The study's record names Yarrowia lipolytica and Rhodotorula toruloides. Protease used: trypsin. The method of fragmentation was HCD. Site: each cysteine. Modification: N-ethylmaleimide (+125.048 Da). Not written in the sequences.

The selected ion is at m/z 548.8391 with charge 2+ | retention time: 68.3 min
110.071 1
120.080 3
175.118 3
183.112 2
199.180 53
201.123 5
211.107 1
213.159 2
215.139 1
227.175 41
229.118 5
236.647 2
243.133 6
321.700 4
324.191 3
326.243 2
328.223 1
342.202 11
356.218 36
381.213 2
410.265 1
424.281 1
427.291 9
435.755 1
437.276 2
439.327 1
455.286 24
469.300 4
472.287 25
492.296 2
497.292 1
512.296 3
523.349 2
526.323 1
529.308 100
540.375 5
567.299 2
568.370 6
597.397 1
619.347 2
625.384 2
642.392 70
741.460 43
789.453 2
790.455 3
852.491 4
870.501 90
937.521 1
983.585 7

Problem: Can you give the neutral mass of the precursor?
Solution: Result 1095.664 Da; calc: (m/z − 1.00728) × 2.

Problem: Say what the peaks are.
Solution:
175.118	y1
472.287	y4
529.308	y5
642.392	y6
321.700	y6++
741.460	y7
870.501	y8
435.755	y8++
983.585	y9
492.296	y9++
227.175	b2
356.218	b3
455.286	b4
568.370	b5
625.384	b6
852.491	y8-H2O
437.276	b4-H2O
199.180	a2
328.223	a3
427.291	a4
540.375	a5
597.397	a6
183.112	SL-H2O internal
201.123	SL internal
211.107	EV-H2O internal
213.159	VL internal
215.139	LE-CO internal
229.118	EV internal
243.133	LE internal
324.191	LEV-H2O internal
342.202	LEV internal

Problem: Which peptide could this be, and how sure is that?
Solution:
- LLEVLGPSLR - very high

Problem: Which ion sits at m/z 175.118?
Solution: The annotation at m/z 175.118 is y1, which stands for the last residue (R), charge 1+.